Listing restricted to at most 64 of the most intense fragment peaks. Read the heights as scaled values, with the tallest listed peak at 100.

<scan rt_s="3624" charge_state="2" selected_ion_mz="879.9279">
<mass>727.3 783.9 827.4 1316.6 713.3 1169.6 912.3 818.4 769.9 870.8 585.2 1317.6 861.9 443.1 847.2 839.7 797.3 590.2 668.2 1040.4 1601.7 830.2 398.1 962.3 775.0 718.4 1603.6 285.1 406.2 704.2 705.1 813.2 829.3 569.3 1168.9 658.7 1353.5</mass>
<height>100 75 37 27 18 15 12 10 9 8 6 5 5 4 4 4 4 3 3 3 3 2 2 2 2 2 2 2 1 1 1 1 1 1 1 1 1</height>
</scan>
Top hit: [+304.2071]-TYVEDQEFHISS
Probability: 0.99
Calculated monoisotopic mass: 1757.8433 Da; Precursor error: -1.2 ppm; Backbone bonds with an ion: 10 of 11; Source protein: Titin (TTN, Q8WZ42); Position in protein: 1238-1249; Protein's organism: Homo sapiens; Cleavage: one end was not made by the enzyme; Order not shown by the fragments: Y2-V3
Peak assignments:
b1 406.2
y4 443.1
y5 590.2
b3 668.2
b9^2 727.3
b10^2 783.9
b4 797.3
b11-18^2 818.4
b11^2 827.4
y7-18 829.3
y7-17 830.2
y7 847.2
precursor-18^2 870.8
b5 912.3
b6 1040.4
b7 1169.6
b8 1316.6
b8+i 1317.6
y11 1353.5

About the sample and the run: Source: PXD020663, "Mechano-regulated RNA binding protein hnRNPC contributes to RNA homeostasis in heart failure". The sample originates from Homo sapiens. The digesting enzyme was trypsin. MS2 spectra: CID, acquired on Orbitrap Fusion Lumos. Fragment m/z values are accurate only to about 0.5.